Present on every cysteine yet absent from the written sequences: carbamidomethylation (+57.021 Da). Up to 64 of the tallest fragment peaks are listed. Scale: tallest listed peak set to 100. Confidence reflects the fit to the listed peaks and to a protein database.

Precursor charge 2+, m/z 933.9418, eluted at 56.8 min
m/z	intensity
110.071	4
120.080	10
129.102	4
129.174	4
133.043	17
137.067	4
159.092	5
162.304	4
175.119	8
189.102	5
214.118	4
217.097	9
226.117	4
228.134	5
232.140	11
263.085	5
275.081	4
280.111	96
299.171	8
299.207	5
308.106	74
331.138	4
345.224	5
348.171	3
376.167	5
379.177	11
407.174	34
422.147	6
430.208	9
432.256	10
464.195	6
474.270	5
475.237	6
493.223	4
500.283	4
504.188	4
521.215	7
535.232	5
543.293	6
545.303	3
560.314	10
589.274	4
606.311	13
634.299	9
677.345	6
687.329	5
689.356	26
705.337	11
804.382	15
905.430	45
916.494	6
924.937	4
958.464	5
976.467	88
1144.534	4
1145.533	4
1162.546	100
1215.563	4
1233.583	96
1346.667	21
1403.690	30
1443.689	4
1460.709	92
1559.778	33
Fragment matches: 175.119 = y1, 232.140 = y2, 345.224 = y3, 432.256 = y4, 560.314 = y5, 689.356 = y6, 804.382 = y7, 905.430 = y8, 976.467 = y9, 1162.546 = y10, 1233.583 = y11, 1346.667 = y12, 1403.690 = y13, 1460.709 = y14, 1559.778 = y15, 308.106 = b2, 407.174 = b3, 464.195 = b4, 521.215 = b5, 634.299 = b6, 705.337 = b7, 543.293 = y5-NH3, 958.464 = y9-H2O, 1144.534 = y10-H2O, 1215.563 = y11-H2O, 1443.689 = y14-NH3, 687.329 = b7-H2O, 133.043 = a1, 280.111 = a2, 379.177 = a3, 493.223 = a5, 677.345 = a7, 924.937 = parent-H2O^2, 214.118 = VGG internal, 228.134 = GGL internal, 299.171 = GGLA internal, 430.208 = AWAT internal, 120.080 = immonium F, 159.092 = immonium W, 1145.533 = y10-H2O 13C
Suggested sequence: CFVGGLAWATDEQSLGR [99%]
Mods: only the fixed ones; Chemical formula: C81H123N23O26S; Calculated monoisotopic mass: 1865.8730 Da; Precursor mass error: -2.1 ppm; Matched intensity: 89%; Backbone bonds with an ion: 15 of 16; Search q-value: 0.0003; Observed mass: 1865.869 Da; Order taken from the database: C1-F2

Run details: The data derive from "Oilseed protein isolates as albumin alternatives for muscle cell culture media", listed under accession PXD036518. Sample details: organism: Brassica napus; material: rapeseed protein isolate; extract: alkaline extraction, acid precipitation, soluble at pH 7.2, ultrafiltration 3 kDa. Proteolysis: trypsin. The peptide ions were fragmented by HCD; the mass spectrometer was Orbitrap Exploris 480.